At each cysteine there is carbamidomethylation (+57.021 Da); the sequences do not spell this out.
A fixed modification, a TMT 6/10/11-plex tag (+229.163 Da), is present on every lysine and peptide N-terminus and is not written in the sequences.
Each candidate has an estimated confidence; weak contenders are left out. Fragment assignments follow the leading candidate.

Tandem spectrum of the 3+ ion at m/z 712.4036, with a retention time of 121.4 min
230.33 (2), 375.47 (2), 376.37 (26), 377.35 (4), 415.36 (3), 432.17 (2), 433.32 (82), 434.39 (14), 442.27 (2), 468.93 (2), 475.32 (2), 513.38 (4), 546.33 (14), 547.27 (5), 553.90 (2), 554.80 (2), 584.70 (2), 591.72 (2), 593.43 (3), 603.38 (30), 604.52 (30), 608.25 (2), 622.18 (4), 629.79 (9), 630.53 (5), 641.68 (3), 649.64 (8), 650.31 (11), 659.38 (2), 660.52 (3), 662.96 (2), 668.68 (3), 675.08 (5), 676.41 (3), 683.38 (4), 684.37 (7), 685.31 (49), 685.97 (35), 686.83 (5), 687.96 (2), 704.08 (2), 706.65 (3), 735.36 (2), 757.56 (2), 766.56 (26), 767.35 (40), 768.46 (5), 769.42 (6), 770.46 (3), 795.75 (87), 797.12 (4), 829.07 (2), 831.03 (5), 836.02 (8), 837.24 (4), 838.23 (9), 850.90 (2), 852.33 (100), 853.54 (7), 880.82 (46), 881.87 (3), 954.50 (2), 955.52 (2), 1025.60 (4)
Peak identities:
* 376.37 = y1
* 377.35 = y1 isotope
* 415.36 = y2-H2O
* 433.32 = y2
* 434.39 = y2 isotope
* 442.27 = b2
* 513.38 = b8++
* 546.33 = y3
* 547.27 = y3 isotope
* 593.43 = b9++
* 603.38 = y4
* 650.31 = b10++
* 685.31 = b11++ or b4
* 766.56 = y5
* 767.35 = b12++
* 795.75 = b13++
* 852.33 = b14++
* 880.82 = b15++
* 954.50 = b7
* 1025.60 = b8
Assignment: LVNEPTAACLAYGIGK - 0.98
Elemental formula: C90[13C]8H161N21[15N]2O27S
Calculated monoisotopic mass: 2134.1862 Da
Mass error: +1.3 ppm
Bonds covered: 10 of 15
Protein's organism: Paratrimastix pyriformis
Residues the ladder does not order: L1-V2, N3-A7

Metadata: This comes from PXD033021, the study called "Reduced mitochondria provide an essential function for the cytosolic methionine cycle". Organism: Paratrimastix pyriformis. Conditions of this sample: material: cells; tmt channels: differential centrifugation subcellular fractions (LOPIT). The enzyme used for digestion was trypsin. Instrument used: Orbitrap Fusion. Fragmentation used: CID. MS2 resolution: low (0.5 m/z tolerance).